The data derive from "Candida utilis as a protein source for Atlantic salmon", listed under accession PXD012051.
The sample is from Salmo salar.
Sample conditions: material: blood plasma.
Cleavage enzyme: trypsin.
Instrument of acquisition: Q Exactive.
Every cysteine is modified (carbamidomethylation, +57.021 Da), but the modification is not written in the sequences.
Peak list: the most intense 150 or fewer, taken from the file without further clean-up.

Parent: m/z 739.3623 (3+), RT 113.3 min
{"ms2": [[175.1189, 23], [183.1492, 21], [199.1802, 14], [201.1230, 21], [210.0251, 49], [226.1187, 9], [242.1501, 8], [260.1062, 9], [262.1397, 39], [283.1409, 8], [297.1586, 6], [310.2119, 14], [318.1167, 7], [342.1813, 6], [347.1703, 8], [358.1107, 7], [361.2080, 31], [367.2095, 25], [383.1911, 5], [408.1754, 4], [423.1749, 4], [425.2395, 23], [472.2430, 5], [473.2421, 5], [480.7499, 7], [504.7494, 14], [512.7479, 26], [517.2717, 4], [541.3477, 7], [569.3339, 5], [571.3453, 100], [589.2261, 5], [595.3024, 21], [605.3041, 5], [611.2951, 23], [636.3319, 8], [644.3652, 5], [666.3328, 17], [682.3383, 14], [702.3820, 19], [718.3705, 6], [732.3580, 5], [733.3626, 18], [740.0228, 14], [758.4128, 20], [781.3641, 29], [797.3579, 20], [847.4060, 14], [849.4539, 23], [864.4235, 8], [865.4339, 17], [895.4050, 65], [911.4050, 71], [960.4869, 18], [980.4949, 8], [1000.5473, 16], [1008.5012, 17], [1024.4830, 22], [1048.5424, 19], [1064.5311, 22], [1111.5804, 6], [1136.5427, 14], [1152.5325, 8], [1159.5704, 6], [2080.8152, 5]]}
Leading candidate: (-17.03)-QVRPM(+15.99)ADNLQAQFM(+15.99)PLVDK, 0.90
Modifications: cyclisation to pyroglutamate on the N-terminus, oxidation on M5 and oxidation on M14
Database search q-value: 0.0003
Species: Salmo salar
Observed mass: 2215.065 Da
Order taken from the database: Q1-R3, P4-M5, A11-Q12, P15-L16, D18-K19
Explained peaks: 242.1501 = int. LQ | 262.1397 = y2 | 310.2119 = int. PLV | 347.1703 = int. AQF | 361.2080 = y3 | 367.2095 = b3 | 425.2395 = int. PLVD | 512.7479 = b9(2+) | 571.3453 = y5 | 611.2951 = b5 | 682.3383 = b6 | 718.3705 = y6 | 733.3626 = prec-H2O(3+) | 797.3579 = b7 | 847.4060 = b8-CH4SO | 865.4339 = y7 | 911.4050 = b8 | 960.4869 = b9-CH4SO | 1000.5473 = y9-CH4SO | 1024.4830 = b9 | 1064.5311 = y9 | 1152.5325 = b10